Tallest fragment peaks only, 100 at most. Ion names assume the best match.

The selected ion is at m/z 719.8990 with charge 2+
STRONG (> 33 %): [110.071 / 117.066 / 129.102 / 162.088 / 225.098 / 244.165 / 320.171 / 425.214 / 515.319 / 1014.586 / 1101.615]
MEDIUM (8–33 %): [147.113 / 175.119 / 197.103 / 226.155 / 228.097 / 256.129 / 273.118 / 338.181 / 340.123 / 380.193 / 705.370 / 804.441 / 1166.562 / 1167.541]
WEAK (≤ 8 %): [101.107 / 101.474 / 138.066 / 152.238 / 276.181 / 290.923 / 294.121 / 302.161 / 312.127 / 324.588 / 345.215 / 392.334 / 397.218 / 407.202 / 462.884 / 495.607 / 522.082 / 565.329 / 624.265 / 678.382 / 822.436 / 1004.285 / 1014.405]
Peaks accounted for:
147.113 y1 +K
244.165 y2 +P
345.215 y3 +T
705.370 y7
804.441 y8 +V
1014.586 y10 +PL
1101.615 y11 +S
338.181 b3 +ISH
425.214 b4 +S
129.102 y1-H2O
226.155 y2-H2O
320.171 b3-H2O
407.202 b4-H2O
397.218 a4
197.103 internal SH-CO
225.098 internal SH
294.121 internal SHS-H2O
312.127 internal SHS
101.107 imm(K)
110.071 imm(H)
Possible identities:
#1 ISHSPLVSSVSTPK, almost certain, 99%
Calculated mass: 1437.7827 Da
Bonds covered: 7 of 13
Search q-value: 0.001

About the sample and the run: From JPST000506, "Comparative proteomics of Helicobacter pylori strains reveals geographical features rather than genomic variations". Conditions of this sample: organism: Helicobacter pylori. Digestion protease: trypsin.